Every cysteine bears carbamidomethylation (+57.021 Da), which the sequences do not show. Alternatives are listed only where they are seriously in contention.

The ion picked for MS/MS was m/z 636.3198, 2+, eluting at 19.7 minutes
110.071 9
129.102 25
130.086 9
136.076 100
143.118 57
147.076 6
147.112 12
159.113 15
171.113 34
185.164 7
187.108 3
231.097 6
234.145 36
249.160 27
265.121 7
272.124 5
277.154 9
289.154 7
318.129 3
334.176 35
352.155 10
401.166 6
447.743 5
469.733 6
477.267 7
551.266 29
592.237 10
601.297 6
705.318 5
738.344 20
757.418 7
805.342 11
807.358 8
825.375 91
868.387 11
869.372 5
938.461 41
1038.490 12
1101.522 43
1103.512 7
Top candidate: AVYLSTCKDSK
Confidence in the match: 99%
Mods: only the fixed ones | Theoretical neutral mass: 1270.6227 Da | Explained intensity: 80% | Protein match: Tapasin (TAPBP, O15533) | Position in protein: 434-444 | Species: Homo sapiens | Neutral mass: 1270.625 Da | Residues whose order the peaks leave open: A1-V2, T6-C7, K8-D9
Peaks accounted for: 129.102 y1-H2O; 130.086 y1-NH3; 136.076 imm. Y; 143.118 a2; 147.112 y1; 171.113 b2; 234.145 y2; 249.160 internal YL-CO; 277.154 internal YL; 334.176 b3; 469.733 y8^2; 477.267 y4; 551.266 y9^2; 738.344 y6; 807.358 y7-H2O; 825.375 y7; 938.461 y8; 1038.490 b9; 1101.522 y9

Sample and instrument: Taxonomy: Homo sapiens. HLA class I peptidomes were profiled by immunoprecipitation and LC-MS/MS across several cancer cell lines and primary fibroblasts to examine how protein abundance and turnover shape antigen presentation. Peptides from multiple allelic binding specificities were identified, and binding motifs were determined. Experimental condition: strain: SUP-B15; material: cells; extract: HLA class I bound peptides (immunoprecipitation); method: Q Exactive. For these spectra the fragmentation method was HCD.